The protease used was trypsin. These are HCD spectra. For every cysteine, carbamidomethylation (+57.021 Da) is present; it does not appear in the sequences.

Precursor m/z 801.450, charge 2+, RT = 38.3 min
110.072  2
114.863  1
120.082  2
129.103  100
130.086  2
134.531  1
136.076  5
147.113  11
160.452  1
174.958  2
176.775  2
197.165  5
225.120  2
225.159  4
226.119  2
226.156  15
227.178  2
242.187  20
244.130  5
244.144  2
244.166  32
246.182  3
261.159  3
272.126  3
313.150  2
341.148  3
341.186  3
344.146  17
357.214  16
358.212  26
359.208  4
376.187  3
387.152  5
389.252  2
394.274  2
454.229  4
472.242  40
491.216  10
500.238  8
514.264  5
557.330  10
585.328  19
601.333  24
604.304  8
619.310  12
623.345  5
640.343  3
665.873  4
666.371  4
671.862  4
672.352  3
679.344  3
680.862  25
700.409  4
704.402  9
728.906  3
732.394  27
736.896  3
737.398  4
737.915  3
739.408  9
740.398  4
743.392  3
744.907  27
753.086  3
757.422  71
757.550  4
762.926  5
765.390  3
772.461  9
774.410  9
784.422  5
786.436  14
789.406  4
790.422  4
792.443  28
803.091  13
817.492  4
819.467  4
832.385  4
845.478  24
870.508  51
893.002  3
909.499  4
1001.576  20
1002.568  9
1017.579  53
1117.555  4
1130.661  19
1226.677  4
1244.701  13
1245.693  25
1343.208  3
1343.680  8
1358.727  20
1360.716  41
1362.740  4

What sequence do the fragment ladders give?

The 2+ precursor ion, m/z 801.450, has neutral mass 1600.885 Da.

Take water plus a proton (19.018) as the start and read the y series from the C-terminus:
y1 147.113: +128.095 = K
y2 244.166: +97.053 = P
y3 358.212: +114.046 = N
y5 601.333: +243.121 = possibly D + K, or R + S (order not shown)
y6 700.409: +99.076 = V
y7 757.422: +57.013 = G
y8 870.508: +113.086 = L/I
y9 1017.579: +147.071 = F
y10 1130.661: +113.082 = L/I
y11 1245.693: +115.032 = D
y12 1360.716: +115.023 = D
Remaining mass between the last y ion and MH+: 241.18 = possibly K + L/I (order not shown)

The b ladder begins at 1.007 (a proton) and is read from the N-terminus:
b2 242.187: +241.180 = possibly K + L/I (order not shown)
b3 357.214: +115.027 = D
b4 472.242: +115.028 = D
b5 585.328: +113.086 = L/I
b6 732.394: +147.066 = F
b7 845.478: +113.084 = L/I
b? 1001.576: +156.098 = possibly R, or G + V (order not shown)
b? 1244.701: +243.125 = possibly D + K, or R + S (order not shown)
b? 1358.727: +114.026 = N
Subtracting water and the last b ion from MH+: 225.16 = possibly K + P (order not shown)

These singly charged ions give only part of the sequence: <241.180>DDLFLGV<243.125>NPK. Each L may be isoleucine.

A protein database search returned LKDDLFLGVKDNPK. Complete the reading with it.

The gap of 241.180 is LK, calculated 241.179.
The gap of 243.125 is KD, calculated 243.122.
Its calculated mass is 1600.882 Da, and the precursor gives 1600.885.

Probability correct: 99%
Peaks accounted for: [(120.082, "immonium F"), (129.103, "y1-H2O"), (130.086, "y1-NH3"), (147.113, "y1"), (225.159, "b2-NH3"), (226.156, "y2-H2O"), (242.187, "b2"), (244.130, "internal-KD"), (244.166, "y2"), (261.159, "internal-LF"), (341.186, "y3-NH3"), (344.146, "internal-DDL"), (357.214, "b3"), (358.212, "y3"), (376.187, "internal-DLF"), (454.229, "b4-H2O"), (472.242, "b4"), (491.216, "internal-DDLF"), (557.330, "a5"), (585.328, "b5"), (601.333, "y5"), (623.345, "y11++"), (671.862, "y12-H2O++"), (672.352, "y12-NH3++"), (680.862, "y12++"), (700.409, "y6"), (704.402, "a6"), (732.394, "b6"), (739.408, "y7-H2O"), (740.398, "y7-NH3"), (744.907, "y13++"), (757.422, "y7"), (792.443, "prec-H2O++"), (845.478, "b7"), (870.508, "y8"), (1001.576, "b9"), (1017.579, "y9"), (1130.661, "y10"), (1226.677, "b11-H2O"), (1244.701, "b11"), (1245.693, "y11"), (1343.680, "y12-NH3"), (1358.727, "b12"), (1360.716, "y12")]